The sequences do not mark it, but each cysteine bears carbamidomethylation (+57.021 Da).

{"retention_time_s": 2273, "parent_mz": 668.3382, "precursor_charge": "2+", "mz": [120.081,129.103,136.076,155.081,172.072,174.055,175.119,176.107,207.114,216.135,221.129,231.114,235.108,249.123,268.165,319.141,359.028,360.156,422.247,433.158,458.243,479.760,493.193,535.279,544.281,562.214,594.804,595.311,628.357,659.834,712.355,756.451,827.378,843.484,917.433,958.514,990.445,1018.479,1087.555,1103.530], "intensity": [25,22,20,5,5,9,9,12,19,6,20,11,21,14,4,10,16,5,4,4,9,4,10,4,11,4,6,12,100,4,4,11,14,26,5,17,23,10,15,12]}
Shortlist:
  FTEDSKPGIWR | 99%
Modifications: none
Molecular formula: C61H90N16O18
Precursor error: -0.0 ppm
Explained intensity: 58%
Protein match: E3 ubiquitin-protein ligase pellino homolog 1 (PELI1, Q96FA3)
Species: Homo sapiens
Assigned peaks: 628.357 [y5+], 843.484 [y7+], 120.081 [F immonium], 221.129 [a2+], 958.514 [y8+], 1087.555 [y9+], 249.123 [b2+], 231.114 [b2-H2O+], 756.451 [y6+], 544.281 [y9++], 493.193 [b4+], 175.119 [y1+], 216.135 [int(SK)], 594.804 [y10++], 155.081 [int(PG)], 360.156 [b3-H2O+], 433.158 [int(TEDS)], 535.279 [y9-H2O++], 422.247 [y7++], 268.165 [int(PGI)], 479.760 [y8++], 562.214 [b5-H2O+]

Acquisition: The biological source of the sample is Homo sapiens. How were the ions fragmented? By HCD.